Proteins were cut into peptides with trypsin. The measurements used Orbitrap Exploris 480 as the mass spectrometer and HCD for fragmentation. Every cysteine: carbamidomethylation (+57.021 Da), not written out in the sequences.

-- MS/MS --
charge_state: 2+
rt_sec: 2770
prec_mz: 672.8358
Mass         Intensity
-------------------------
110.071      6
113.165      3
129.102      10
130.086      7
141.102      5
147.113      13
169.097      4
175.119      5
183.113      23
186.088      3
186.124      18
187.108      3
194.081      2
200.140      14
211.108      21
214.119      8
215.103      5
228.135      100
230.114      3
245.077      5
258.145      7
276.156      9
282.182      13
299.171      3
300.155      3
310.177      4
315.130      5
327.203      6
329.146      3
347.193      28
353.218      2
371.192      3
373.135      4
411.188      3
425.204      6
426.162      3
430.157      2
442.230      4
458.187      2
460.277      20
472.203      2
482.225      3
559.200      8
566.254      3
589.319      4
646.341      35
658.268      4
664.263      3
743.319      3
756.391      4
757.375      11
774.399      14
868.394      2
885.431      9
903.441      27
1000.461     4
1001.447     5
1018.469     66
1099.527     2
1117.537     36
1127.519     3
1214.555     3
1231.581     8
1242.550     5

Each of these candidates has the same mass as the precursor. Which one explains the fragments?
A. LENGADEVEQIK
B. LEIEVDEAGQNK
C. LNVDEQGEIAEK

C (LNVDEQGEIAEK). The matched b and y ions number 2 for A, 2 for B and 14 for C.

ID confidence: very high, 99%
Annotated peaks: 129.10 [y1-H2O] | 130.09 [y1-NH3] | 147.11 [y1] | 186.09 [int. QG] | 186.12 [int. NV-CO] | 187.11 [int. VD-CO] | 200.14 [a2] | 211.11 [b2-NH3] | 214.12 [int. NV] | 215.10 [int. VD] | 228.14 [b2] | 245.08 [int. DE] | 258.15 [y2-H2O] | 276.16 [y2] | 300.16 [int. GEI] | 310.18 [b3-NH3] | 315.13 [int. EQG] | 327.20 [b3] | 329.15 [int. NVD] | 347.19 [y3] | 371.19 [int. GEIA] | 373.14 [int. DEQ] | 425.20 [b4-NH3] | 430.16 [int. DEQG] | 442.23 [b4] | 458.19 [int. NVDE] | 460.28 [y4] | 472.20 [int. VDEQ] | 589.32 [y5] | 646.34 [y6] | 756.39 [y7-H2O] | 757.38 [y7-NH3] | 774.40 [y7] | 885.43 [y8-H2O] | 903.44 [y8] | 1000.46 [y9-H2O] | 1001.45 [y9-NH3] | 1018.47 [y9] | 1099.53 [y10-H2O] | 1117.54 [y10] | 1214.56 [y11-NH3] | 1231.58 [y11]